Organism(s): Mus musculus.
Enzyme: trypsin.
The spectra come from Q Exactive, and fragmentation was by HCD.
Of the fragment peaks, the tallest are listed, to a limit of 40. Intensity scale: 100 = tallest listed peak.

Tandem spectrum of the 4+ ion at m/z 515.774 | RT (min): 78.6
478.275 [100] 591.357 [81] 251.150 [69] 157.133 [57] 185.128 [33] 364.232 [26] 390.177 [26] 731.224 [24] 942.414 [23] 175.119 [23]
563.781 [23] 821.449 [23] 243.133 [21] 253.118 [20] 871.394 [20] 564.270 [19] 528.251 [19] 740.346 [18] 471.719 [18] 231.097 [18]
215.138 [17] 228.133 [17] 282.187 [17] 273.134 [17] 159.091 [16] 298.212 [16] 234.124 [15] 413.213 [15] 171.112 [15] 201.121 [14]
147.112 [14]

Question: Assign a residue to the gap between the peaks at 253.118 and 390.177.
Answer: The peaks are 137.059 apart, matching histidine (H) with residue mass 137.059.

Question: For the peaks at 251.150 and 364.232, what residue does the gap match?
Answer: The spacing comes out at 113.082. That corresponds to leucine or isoleucine (L/I), residue mass 113.084.

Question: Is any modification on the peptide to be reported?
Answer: None to report.

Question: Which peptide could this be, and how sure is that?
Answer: LHLNLTELALAMNHVHSF
Confidence: 99%
Not ruled out: n/a

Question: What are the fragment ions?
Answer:
157.133	int(LA-CO)
185.128	int(LA)
215.138	int(LT)
228.133	int(LN)
231.097	int(TE)
243.133	int(EL)
251.150	b2+
253.118	y2+
298.212	int(LAL)
364.232	b3+
390.177	y3+
471.719	y8++
478.275	b4+
528.251	y9++
563.781	y10++
591.357	b5+
740.346	y6+
821.449	b7+
871.394	y7+
942.414	y8+